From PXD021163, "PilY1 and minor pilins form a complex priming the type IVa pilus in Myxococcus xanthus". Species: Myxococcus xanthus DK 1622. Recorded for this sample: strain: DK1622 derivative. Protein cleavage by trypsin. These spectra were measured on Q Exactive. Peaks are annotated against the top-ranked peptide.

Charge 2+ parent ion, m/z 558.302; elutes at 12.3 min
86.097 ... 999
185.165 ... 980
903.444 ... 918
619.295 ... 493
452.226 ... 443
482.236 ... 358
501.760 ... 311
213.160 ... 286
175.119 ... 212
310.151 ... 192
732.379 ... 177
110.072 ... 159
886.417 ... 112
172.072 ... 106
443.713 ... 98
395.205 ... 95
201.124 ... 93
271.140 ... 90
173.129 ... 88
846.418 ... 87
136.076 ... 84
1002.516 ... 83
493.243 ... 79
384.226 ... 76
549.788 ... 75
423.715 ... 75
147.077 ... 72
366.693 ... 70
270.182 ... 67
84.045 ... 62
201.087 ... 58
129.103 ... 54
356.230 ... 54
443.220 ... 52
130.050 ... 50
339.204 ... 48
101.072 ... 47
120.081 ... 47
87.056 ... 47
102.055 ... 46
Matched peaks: {"imm. L/I": 86.097, "a2+": 185.165, "y8+": 903.444, "y5+": 619.295, "y8++": 452.226, "y4+": 482.236, "y9++": 501.760, "b2+": 213.160, "y1+": 175.119, "y5++": 310.151, "y6+": 732.379, "imm. H": 110.072, "y8-NH3+": 886.417, "internal GN": 172.072, "y8-NH3++": 443.713, "y3+": 395.205, "internal VGN": 271.140, "y7+": 846.418, "imm. Y": 136.076, "y9+": 1002.516, "y9-NH3++": 493.243, "b4+": 384.226, "parent-NH3++": 549.788, "y7++": 423.715, "y6++": 366.693, "b3+": 270.182, "a4+": 356.230, "y8-H2O++": 443.220, "imm. N": 87.056}
Proposed peptides:
* LVGNLHSGYR (firm, 99%)
PTMs: none; Chemical formula: C49H78N16O14; Theoretical neutral mass: 1114.5883 Da; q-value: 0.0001; Protein match: TIGR02265 family protein (MXAN_7352, Q1CVW3); Residues: 122-131; Organism: Myxococcus xanthus